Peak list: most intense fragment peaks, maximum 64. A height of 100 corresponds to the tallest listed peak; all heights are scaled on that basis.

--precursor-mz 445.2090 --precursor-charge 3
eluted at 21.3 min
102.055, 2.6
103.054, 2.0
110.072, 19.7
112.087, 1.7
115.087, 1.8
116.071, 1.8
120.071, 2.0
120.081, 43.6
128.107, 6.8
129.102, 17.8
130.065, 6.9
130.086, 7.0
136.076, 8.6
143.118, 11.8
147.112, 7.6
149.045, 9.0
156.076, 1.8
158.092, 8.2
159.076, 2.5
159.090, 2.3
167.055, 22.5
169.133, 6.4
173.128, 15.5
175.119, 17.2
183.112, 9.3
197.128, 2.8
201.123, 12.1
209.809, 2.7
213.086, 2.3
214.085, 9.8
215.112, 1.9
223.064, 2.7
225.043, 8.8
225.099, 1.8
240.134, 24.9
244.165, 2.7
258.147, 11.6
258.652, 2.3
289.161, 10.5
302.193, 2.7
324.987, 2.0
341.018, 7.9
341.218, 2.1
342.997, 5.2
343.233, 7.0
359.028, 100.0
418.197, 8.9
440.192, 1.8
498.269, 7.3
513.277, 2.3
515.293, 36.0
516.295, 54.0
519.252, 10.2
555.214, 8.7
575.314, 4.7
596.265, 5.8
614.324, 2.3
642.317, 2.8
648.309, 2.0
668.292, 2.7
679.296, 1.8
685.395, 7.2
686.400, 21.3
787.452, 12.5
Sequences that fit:
- GSSHADIFTEGGR (prob. 99%)
Modified residues: none; Chemical formula: C55H84N18O21; Share of listed intensity explained: 22%; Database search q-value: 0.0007; Protein: protein-synthesizing GTPase (PHATRDRAFT_42307, B7GB16); Position in protein: 93-105; Species: Phaeodactylum tricornutum; Precursor neutral mass: 1332.605 Da; Stretches of unproven order: G1-A5, T9-E10
Ion assignments:
102.055, 2.6 "imm E"
103.054, 2.0 "?"
110.072, 19.7 "imm H"
112.087, 1.7 "imm R-NH3"
115.087, 1.8 "?"
116.071, 1.8 "?"
120.071, 2.0 "?"
120.081, 43.6 "imm F"
128.107, 6.8 "?"
129.102, 17.8 "?"
130.065, 6.9 "?"
130.086, 7.0 "?"
136.076, 8.6 "?"
143.118, 11.8 "?"
147.112, 7.6 "?"
149.045, 9.0 "?"
156.076, 1.8 "?"
158.092, 8.2 "y1-NH3"
159.076, 2.5 "?"
159.090, 2.3 "?"
167.055, 22.5 "?"
169.133, 6.4 "?"
173.128, 15.5 "?"
175.119, 17.2 "y1"
183.112, 9.3 "?"
197.128, 2.8 "?"
201.123, 12.1 "?"
209.809, 2.7 "?"
213.086, 2.3 "?"
214.085, 9.8 "b3-H2O"
215.112, 1.9 "y2-NH3"
223.064, 2.7 "?"
225.043, 8.8 "?"
225.099, 1.8 "?"
240.134, 24.9 "?"
244.165, 2.7 "?"
258.147, 11.6 "?"
258.652, 2.3 "?"
289.161, 10.5 "y3"
302.193, 2.7 "?"
324.987, 2.0 "?"
341.018, 7.9 "?"
341.218, 2.1 "?"
342.997, 5.2 "?"
343.233, 7.0 "?"
359.028, 100.0 "?"
418.197, 8.9 "?"
440.192, 1.8 "b5"
498.269, 7.3 "?"
513.277, 2.3 "?"
515.293, 36.0 "?"
516.295, 54.0 "?"
519.252, 10.2 "y5"
555.214, 8.7 "b6"
575.314, 4.7 "?"
596.265, 5.8 "?"
614.324, 2.3 "?"
642.317, 2.8 "?"
648.309, 2.0 "y6-H2O"
668.292, 2.7 "b7"
679.296, 1.8 "?"
685.395, 7.2 "?"
686.400, 21.3 "?"
787.452, 12.5 "?"

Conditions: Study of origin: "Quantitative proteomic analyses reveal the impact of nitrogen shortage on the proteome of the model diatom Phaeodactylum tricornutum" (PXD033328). Species of origin: Phaeodactylum tricornutum. Sample conditions: strain: Pt1 CCMP2561; material: cells; time: 7 days. The protease used was trypsin. How were the spectra acquired? On Q Exactive HF, using HCD.